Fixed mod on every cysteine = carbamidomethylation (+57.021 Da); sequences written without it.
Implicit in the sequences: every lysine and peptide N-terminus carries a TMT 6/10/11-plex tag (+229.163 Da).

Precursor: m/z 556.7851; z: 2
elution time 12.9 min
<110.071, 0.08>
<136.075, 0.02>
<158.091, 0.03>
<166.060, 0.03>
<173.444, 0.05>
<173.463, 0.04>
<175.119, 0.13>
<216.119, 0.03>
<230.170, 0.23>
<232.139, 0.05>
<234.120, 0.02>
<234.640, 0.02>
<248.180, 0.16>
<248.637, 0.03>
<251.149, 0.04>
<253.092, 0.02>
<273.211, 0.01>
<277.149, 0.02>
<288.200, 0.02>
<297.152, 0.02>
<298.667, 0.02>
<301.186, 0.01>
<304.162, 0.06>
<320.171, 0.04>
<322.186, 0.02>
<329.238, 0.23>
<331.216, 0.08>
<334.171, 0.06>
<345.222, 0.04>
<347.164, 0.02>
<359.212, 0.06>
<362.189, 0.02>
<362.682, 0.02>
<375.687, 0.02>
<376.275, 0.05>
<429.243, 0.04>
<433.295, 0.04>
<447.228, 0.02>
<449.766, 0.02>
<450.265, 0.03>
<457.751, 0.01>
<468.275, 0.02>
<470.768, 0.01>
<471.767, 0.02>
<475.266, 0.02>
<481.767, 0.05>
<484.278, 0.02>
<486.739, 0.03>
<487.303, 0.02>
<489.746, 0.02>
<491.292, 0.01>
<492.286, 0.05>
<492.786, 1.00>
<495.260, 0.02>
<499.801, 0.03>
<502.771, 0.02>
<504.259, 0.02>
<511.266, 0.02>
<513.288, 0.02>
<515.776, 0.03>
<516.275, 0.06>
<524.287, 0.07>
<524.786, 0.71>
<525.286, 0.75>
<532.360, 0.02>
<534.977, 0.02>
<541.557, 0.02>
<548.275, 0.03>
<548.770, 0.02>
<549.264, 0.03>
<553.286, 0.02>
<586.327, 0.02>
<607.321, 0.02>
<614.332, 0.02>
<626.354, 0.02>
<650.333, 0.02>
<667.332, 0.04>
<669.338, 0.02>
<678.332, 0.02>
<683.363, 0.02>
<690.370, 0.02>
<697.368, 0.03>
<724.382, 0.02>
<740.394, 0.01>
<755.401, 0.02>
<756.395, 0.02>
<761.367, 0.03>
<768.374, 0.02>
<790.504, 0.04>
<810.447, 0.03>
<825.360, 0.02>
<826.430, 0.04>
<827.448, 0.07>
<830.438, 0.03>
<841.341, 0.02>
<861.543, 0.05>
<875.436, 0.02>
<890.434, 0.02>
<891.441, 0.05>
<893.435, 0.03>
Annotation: 525.286 precursor-CH4SO++ isotope, 524.786 precursor-CH4SO++, 230.170 cleaved tag, 175.119 y1, 331.216 a1, 359.212 b1, 304.162 y5++, 761.367 b5-CH4SO, 158.091 y1-NH3, 548.275 precursor-NH3++, 614.332 b4-CH4SO, 288.200 y2, 678.332 b4, 650.333 a4, 825.360 b5, 607.321 y5, 513.288 b3-CH4SO
Putative peptide: EM[+15.9949]ATM[+15.9949]LR
Confidence: 90%
Modifications: oxidation on M2 and oxidation on M5 | Molecular formula: C42[13C]4H82N11[15N]O15S2 | Calculated monoisotopic mass: 1111.5569 Da | Bond coverage: 5 of 6 | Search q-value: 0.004 | Residues whose order the peaks leave open: A3-T4

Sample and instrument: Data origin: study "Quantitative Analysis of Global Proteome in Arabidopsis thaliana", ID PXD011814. The sample was obtained from Arabidopsis thaliana. Experimental condition: material: seedling. Protease for the digest: trypsin. Instrument and fragmentation method: Q Exactive, HCD.